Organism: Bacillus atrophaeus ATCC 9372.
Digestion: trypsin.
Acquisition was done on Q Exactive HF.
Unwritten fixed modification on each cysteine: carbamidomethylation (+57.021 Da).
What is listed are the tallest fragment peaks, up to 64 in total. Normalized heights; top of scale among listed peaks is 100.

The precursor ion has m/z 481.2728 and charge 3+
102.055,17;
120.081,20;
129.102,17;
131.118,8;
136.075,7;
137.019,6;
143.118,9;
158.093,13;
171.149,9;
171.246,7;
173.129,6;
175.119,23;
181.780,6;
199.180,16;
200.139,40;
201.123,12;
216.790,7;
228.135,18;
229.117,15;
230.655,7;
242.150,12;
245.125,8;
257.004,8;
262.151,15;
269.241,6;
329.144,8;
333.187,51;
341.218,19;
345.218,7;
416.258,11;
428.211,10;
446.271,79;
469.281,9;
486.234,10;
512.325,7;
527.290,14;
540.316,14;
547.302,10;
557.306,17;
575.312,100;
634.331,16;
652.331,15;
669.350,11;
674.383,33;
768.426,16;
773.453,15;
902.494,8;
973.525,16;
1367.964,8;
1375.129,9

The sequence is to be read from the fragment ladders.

The precursor sits at m/z 481.2728 with charge 3+, so the neutral mass is 1440.797 Da.

Here is the y series, read from the C-terminus and starting from water plus a proton (19.018):
y1 175.119: +156.101 = R
y2 262.151: +87.032 = S
y3 333.187: +71.036 = A
y4 446.271: +113.084 = L/I
y5 575.312: +129.041 = E
y6 674.383: +99.071 = V
y7 773.453: +99.070 = V
y8 902.494: +129.041 = E
y9 973.525: +71.031 = A
From the final y ion to the full peptide (MH+): 468.28 = a gap, not read here

b series | from N-terminus | start H+ (1.007):
b2 228.135: +227.128 = a gap, perhaps A + R, or L/I + N, or Q + V
b3 341.218: +113.083 = L/I
b4 469.281: +128.063 = Q
b5 540.316: +71.035 = A
b6 669.350: +129.034 = E
b7 768.426: +99.076 = V

That gives [227.128 Da]LQAEVVELASR; these steps do not settle the rest. L stands for leucine or isoleucine, which have the same mass.

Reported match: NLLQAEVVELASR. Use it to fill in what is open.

Gap 227.128 -> NL (227.127)
The peptide's calculated mass is 1440.794 Da.

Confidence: secure, 99%
Explained peaks: 575.312 y(5), 446.271 y(4), 333.187 y(3), 200.139 a(2), 674.383 y(6), 175.119 y(1), 341.218 b(3), 228.135 b(2), 102.055 imm E, 557.306 y(5)-18, 973.525 y(9), 768.426 b(7), 229.117 internal EV, 262.151 y(2), 773.453 y(7), 652.331 b(6)-17, 540.316 b(5), 158.093 y(1)-17, 242.150 internal LQ, 201.123 internal EV-28, 669.350 b(6), 428.211 internal QAEV, 469.281 b(4), 902.494 y(8), 245.125 y(2)-17, 329.144 internal QAE